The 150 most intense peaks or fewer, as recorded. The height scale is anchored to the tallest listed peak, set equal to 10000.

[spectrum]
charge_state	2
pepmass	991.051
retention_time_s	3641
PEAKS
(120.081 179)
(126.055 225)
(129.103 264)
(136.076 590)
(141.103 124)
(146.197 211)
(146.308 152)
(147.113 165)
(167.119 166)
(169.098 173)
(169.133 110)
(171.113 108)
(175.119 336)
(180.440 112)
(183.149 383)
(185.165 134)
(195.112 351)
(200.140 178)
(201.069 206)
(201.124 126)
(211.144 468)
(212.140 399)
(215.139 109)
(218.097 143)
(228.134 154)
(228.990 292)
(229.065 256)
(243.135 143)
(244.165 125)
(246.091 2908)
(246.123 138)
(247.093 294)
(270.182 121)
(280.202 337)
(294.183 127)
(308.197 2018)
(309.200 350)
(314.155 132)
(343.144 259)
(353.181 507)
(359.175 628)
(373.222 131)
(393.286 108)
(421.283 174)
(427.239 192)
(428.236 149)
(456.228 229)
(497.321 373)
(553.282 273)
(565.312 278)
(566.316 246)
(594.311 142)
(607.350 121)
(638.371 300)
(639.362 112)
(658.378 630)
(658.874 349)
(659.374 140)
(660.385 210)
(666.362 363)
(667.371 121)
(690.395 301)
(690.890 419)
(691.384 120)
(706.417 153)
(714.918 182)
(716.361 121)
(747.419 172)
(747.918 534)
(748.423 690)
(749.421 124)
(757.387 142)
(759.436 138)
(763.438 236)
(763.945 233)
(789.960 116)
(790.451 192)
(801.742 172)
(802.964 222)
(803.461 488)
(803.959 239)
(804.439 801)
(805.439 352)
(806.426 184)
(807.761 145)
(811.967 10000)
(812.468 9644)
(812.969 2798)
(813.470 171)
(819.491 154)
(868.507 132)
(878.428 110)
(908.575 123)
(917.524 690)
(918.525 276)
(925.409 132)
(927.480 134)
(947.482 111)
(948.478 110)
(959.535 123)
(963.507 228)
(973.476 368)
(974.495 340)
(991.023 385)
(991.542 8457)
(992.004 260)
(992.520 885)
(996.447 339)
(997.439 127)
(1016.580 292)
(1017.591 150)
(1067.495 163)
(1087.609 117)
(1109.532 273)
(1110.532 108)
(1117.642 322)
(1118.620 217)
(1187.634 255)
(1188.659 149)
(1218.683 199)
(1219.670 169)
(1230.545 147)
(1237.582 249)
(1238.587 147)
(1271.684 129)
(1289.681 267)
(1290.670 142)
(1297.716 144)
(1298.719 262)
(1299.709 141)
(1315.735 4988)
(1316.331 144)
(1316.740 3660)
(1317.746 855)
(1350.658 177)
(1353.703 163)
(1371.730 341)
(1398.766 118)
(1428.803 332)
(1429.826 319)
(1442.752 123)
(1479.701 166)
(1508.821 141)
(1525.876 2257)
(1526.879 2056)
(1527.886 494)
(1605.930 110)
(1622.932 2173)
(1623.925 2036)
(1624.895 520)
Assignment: MNLPPLPTTVIGSYPRPK
Reliability: near certain, 99%
Mods: none
Order taken from the database: M1-N2, P15-R16
Fragment ions: 147.113 -> y1 | 244.165 -> y2 | 497.321 -> y4 | 660.385 -> y5 | 747.419 -> y6 | 804.439 -> y7 | 917.524 -> y8 | 1016.580 -> y9 | 1117.642 -> y10 | 1218.683 -> y11 | 1315.735 -> y12 | 658.378 -> y12^2 | 1428.803 -> y13 | 714.918 -> y13^2 | 1525.876 -> y14 | 763.438 -> y14^2 | 1622.932 -> y15 | 811.967 -> y15^2 | 868.507 -> y16^2 | 246.091 -> b2 | 359.175 -> b3 | 456.228 -> b4 | 553.282 -> b5 | 666.362 -> b6 | 129.103 -> y1-H2O | 1297.716 -> y12-H2O | 1298.719 -> y12-NH3 | 802.964 -> y15-H2O^2 | 803.461 -> y15-NH3^2 | 229.065 -> b2-NH3 | 218.097 -> a2 | 428.236 -> a4 | 638.371 -> a6 | 167.119 -> internal PP-CO | 171.113 -> internal IG | 183.149 -> internal LP-CO | 195.112 -> internal PP | 200.140 -> internal NL-CO | 201.124 -> internal TV | 211.144 -> internal LP | 228.134 -> internal NL | 270.182 -> internal VIG | 308.197 -> internal LPP | 421.283 -> internal LPPL | 607.350 -> internal PPLPTT | 136.076 -> imm. Y | 247.093 -> b2+i | 309.200 -> internal LPP+i | 658.874 -> y12^2+i | 659.374 -> y12^2+2i | 667.371 -> b6+i | 763.945 -> y14^2+i | 803.959 -> y15-NH3^2+i | 805.439 -> y7+i | 812.468 -> y15^2+i | 812.969 -> y15^2+2i | 813.470 -> y15^2+3i | 918.525 -> y8+i | 1017.591 -> y9+i | 1316.740 -> y12+i | 1317.746 -> y12+2i | 1526.879 -> y14+i | 1527.886 -> y14+2i | 1623.925 -> y15+i

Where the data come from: Sample conditions: organism: Metallosphaera javensis and Candidatus Micrarchaeota ARM-1; material: whole cells; treatment: co-culture with symbiont ARM-1. Proteolysis: trypsin. Acquisition: HCD on Orbitrap Exploris 480.